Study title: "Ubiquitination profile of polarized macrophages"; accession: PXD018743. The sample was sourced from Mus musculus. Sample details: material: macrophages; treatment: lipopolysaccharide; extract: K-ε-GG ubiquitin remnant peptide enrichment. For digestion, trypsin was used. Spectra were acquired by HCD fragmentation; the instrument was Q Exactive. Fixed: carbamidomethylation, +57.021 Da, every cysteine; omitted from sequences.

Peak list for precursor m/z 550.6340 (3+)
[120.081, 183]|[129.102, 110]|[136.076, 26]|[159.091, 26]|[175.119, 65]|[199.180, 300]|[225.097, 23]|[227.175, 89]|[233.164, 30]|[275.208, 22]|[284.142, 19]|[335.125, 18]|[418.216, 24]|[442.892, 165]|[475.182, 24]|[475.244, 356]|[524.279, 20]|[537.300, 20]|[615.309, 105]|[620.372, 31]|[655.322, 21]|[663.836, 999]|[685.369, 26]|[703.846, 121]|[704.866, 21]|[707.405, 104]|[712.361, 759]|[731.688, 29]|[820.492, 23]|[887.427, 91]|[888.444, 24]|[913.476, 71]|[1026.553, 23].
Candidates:
1) LLPPWRPWWWGR, confident
Monoisotopic mass: 1648.8779 Da | Mass error: +1.4 ppm | Matched intensity: 79% | Bonds covered: 6 of 11 | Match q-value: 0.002 | Protein: Zinc finger HIT domain-containing protein 2 (Znhit2, Q9QY66) | Location: 122-133 | Order taken from the database: W5-R6, P7-W9, W10-G11
Marked peaks: y9++ = 663.836 | y10++ = 712.361 | y10+++ = 475.244 | a2 = 199.180 | y9+++ = 442.892 | y10-NH3++ = 703.846 | y8++ = 615.309 | y6 = 887.427 | b2 = 227.175 | y1 = 175.119 | imm W = 159.091 | y3 = 418.216 | y9-NH3++ = 655.322 | internal PW = 284.142
Likely interfering peptide: FLSHSLVELLNQISPTFKK (4+, m/z 551.06): y2 = 275.208 | y5 = 620.372 | b6 = 685.369 | y6 = 707.405 | y7 = 820.492 | b8 = 913.476